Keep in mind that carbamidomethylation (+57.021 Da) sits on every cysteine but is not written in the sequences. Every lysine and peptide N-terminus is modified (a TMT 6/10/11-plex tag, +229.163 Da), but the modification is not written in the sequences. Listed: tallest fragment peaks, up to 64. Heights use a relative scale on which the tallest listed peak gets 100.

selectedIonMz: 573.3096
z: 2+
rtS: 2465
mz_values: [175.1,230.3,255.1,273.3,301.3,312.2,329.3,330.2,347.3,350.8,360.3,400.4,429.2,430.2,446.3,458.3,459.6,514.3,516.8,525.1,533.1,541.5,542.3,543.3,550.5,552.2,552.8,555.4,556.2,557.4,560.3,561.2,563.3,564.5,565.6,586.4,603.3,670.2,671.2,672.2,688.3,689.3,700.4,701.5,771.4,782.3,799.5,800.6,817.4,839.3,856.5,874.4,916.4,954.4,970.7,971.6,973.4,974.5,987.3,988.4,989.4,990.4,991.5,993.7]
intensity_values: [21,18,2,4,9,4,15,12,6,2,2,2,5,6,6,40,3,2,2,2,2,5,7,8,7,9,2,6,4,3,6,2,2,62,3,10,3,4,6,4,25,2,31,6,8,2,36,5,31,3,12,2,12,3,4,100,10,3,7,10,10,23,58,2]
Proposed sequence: VEQNVGDR
Confidence: firm
PTMs: only the fixed ones
Calculated mass: 1144.6039 Da
Precursor error: +0.6 ppm
Matched intensity: 64%
Bond coverage: 7 of 7
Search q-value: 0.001
Organism: Paratrimastix pyriformis
Observed mass: 1144.605 Da
Specificity: one end was not made by the enzyme
Marked peaks:
ion	m/z
y1	175.1
y3	347.3
y4	446.3
y5	560.3
y6	688.3
y7	817.4
b1	329.3
b2	458.3
b3	586.4
b4	700.4
b5	799.5
b6	856.5
b7	971.6
y4-NH3	429.2
y5-H2O	542.3
y5-NH3	543.3
y6-H2O	670.2
y6-NH3	671.2
b7-NH3	954.4
a1	301.3
a2	430.2
p-H2O 2+	564.5
y5 13C	561.2
y6 13C	689.3
b4 13C	701.5
b5 13C	800.6

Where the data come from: The sample analysed here came from Paratrimastix pyriformis. Sample conditions: material: cells; tmt channels: differential centrifugation subcellular fractions (LOPIT). Proteins were digested with trypsin. Instrument = Orbitrap Fusion; fragmentation = CID. The fragment scans are low resolution (about ±0.5 m/z).